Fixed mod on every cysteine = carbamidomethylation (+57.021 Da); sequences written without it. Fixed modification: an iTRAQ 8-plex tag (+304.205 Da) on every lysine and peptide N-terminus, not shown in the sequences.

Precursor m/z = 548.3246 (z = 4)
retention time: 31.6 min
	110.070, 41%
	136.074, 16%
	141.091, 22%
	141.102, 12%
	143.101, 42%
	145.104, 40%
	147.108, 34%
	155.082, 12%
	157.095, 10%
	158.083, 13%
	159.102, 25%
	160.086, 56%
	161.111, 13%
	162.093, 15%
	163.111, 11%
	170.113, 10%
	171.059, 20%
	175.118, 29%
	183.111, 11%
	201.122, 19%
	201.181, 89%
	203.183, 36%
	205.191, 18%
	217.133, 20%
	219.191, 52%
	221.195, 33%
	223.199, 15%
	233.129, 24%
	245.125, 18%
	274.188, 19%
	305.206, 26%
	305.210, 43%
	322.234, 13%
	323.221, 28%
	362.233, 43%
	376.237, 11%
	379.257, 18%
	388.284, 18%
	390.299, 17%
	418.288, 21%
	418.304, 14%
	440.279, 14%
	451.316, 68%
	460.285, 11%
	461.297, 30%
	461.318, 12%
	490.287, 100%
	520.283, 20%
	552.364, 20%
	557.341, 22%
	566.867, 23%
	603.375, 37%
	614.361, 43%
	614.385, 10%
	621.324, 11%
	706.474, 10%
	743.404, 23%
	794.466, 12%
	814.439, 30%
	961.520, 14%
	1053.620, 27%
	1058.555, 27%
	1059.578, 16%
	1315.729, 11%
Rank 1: GQLPKPFAEGPLATR (confident, 99%)
Modifications: only the fixed ones
Chemical formula: C86[13C]14H164N26[15N]2O26
Calculated mass: 2189.2782 Da
Precursor mass error: -4.1 ppm
Taxon: Mus musculus
Order not fixed by the main ion series: P4-K5, L12-T14
Peaks accounted for: 175.118 is y1; 305.210 is cleaved tag; 362.233 is b1; 460.285 is y4; 490.287 is b2; 557.341 is y5; 566.867 is b5++; 603.375 is b3; 614.361 is y6; 743.404 is y7; 794.466 is y12++; 814.439 is y8; 961.520 is y9; 1058.555 is y10

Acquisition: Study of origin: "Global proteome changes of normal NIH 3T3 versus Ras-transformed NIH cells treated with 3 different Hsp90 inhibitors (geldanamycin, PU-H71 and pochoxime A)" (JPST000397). Source organism: Mus musculus. The sample: material: cultured fibroblast cells; time: 24 h treatment; medium: DMEM with 10% fetal bovine serum; mixed in run: normal NIH-3T3 and Ras-transformed NIH-3T3 cells treated with vehicle (DMSO), geldanamycin, PU-H71 or pochoxime A. Proteins were proteolysed with trypsin. The data come from TripleTOF 5600.